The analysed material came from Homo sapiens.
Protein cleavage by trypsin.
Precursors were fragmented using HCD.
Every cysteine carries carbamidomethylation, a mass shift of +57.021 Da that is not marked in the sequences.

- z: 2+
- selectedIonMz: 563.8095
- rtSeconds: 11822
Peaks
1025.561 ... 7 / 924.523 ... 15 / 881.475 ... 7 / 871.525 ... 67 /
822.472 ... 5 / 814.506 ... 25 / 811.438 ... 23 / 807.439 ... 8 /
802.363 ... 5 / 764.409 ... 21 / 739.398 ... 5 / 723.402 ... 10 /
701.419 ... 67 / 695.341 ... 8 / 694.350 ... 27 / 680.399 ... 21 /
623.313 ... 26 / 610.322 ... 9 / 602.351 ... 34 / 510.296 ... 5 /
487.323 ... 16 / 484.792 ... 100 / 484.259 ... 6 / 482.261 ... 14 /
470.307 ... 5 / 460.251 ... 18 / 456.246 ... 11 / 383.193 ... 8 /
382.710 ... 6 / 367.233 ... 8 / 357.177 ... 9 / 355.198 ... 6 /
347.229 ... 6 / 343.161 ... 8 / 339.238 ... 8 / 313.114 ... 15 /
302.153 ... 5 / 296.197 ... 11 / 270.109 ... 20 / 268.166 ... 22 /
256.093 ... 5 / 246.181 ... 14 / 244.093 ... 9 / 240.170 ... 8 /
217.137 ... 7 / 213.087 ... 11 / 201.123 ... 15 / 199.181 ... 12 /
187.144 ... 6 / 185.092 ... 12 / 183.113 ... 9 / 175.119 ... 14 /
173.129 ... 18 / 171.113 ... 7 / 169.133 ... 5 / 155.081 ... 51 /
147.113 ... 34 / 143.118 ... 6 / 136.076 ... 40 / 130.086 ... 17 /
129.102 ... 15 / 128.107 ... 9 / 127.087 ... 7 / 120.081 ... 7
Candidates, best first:
1. [Carbamyl]-DPGLVDQLVK | 99%
Formula: C49H83N13O17 | Error: +1.3 ppm | Backbone bonds with an ion: 8 of 9 | Protein match: Serine--tRNA ligase, cytoplasmic (SARS1, P49591) | Measured neutral mass: 1125.604 Da
Fragment ions: [(129.102, "y1-H2O"), (130.086, "y1-NH3"), (147.113, "y1"), (246.181, "y2"), (256.093, "b2"), (268.166, "internal PGL"), (313.114, "b3"), (343.161, "internal VDQ"), (357.177, "internal DQL"), (367.233, "internal PGLV"), (456.246, "internal LVDQ"), (482.261, "internal PGLVD"), (484.792, "y9++"), (487.323, "y4"), (602.351, "y5"), (610.322, "internal PGLVDQ"), (701.419, "y6"), (814.506, "y7"), (871.525, "y8")]